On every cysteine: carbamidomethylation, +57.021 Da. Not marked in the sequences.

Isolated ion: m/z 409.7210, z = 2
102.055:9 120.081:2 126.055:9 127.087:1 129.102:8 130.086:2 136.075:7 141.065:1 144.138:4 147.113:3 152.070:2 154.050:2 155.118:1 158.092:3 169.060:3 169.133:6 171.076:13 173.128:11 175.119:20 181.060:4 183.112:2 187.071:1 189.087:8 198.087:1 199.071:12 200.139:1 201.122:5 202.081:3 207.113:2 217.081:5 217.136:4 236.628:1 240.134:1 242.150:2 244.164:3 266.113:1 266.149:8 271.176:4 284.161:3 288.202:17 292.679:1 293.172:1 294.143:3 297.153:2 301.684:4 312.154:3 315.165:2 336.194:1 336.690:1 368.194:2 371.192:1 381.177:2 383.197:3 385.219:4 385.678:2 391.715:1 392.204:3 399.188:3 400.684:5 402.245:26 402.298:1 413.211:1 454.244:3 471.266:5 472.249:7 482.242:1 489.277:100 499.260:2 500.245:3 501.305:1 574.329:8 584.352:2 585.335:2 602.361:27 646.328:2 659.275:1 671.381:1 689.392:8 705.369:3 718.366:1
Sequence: ESLSNLR
P(correct): 99%
PTMs: none; Chemical formula: C33H59N11O13; Intensity explained: 68%; Bonds covered: 6 of 6; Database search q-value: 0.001; Residues whose order the peaks leave open: none
Explained peaks: 102.055 [a1], 158.092 [y1-17], 173.128 [int SL-28], 175.119 [y1], 183.112 [int SL-18], 189.087 [a2], 199.071 [b2-18], 201.122 [int SL], 202.081 [int SN], 217.081 [b2], 236.628 [y4-17^2], 271.176 [y2-17], 288.202 [y2], 292.679 [y5-18^2], 293.172 [y5-17^2], 297.153 [int LSN-18], 301.684 [y5^2], 312.154 [b3-18], 315.165 [int LSN], 336.194 [y6-18^2], 336.690 [y6-17^2], 385.219 [y3-17], 399.188 [b4-18], 402.245 [y3], 471.266 [y4-18], 472.249 [y4-17], 489.277 [y4], 584.352 [y5-18], 585.335 [y5-17], 602.361 [y5], 671.381 [y6-18], 689.392 [y6]

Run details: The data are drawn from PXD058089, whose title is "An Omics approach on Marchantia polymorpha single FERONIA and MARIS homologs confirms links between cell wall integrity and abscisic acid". Sample origin: Marchantia polymorpha. The sample: run type: fraction series; material: thallus with rhizoids; pooled conditions: Tak-1, Tak-2, Mpfer-1, Mpmri-1; extract: strong cation exchange fractionation; fraction: SCX fraction 7. Enzyme: trypsin. For these measurements the instrument was Q Exactive Plus and fragmentation was done by HCD.